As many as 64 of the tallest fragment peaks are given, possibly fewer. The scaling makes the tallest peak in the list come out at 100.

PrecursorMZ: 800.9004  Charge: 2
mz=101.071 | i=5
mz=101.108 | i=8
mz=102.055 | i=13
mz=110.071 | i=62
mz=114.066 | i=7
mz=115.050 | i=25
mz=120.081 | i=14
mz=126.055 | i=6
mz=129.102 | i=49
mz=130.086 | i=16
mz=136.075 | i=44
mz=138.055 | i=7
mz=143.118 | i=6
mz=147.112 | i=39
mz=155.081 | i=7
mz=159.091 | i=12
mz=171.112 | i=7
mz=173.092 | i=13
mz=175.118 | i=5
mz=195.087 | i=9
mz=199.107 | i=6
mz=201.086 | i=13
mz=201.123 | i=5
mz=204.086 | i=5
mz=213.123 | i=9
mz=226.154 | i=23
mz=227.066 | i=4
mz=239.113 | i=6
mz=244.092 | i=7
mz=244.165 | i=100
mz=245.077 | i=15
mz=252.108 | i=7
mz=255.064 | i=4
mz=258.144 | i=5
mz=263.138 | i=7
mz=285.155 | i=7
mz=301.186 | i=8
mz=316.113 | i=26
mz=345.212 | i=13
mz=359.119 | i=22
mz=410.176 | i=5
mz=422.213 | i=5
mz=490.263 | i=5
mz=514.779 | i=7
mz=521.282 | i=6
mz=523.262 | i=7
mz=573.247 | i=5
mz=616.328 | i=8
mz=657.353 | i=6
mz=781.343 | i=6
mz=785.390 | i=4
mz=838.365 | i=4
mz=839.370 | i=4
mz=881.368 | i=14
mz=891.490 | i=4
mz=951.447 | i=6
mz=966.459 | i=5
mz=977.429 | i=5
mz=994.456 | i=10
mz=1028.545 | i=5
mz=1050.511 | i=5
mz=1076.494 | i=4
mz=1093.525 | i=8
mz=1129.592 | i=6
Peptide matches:
#1 [+43.0058]-AEDITHNGIVYTPK (fairly confident)
Monoisotopic mass: 1599.7893 Da
Intensity explained: 73%
Residues the ladder does not order: N7-G8
Annotated peaks:
101.11 → immonium K
102.06 → immonium E
110.07 → immonium H
115.05 → b1
129.10 → y1-H2O
130.09 → y1-NH3
136.08 → immonium Y
143.12 → int GI-CO
147.11 → y1
171.11 → int GI
199.11 → int TP
226.15 → y2-H2O
227.07 → int ED-H2O
239.11 → int TH
244.09 → b2
244.17 → y2
245.08 → int ED
252.11 → int HN
263.14 → int VY
285.16 → int NGI
345.21 → y3
359.12 → b3
410.18 → int THNG
422.21 → int HNGI
490.26 → y4-H2O
514.78 → y9(2+)
573.25 → b5
881.37 → b8
891.49 → y8
966.46 → a9
977.43 → b9-NH3
994.46 → b9
1028.55 → y9
1076.49 → b10-NH3
1093.53 → b10
1129.59 → y10

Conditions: In terms of species, the sample is from Rattus norvegicus. The sample: method: nanoLC-MS/MS, data-dependent acquisition, label-free. The protease used was trypsin.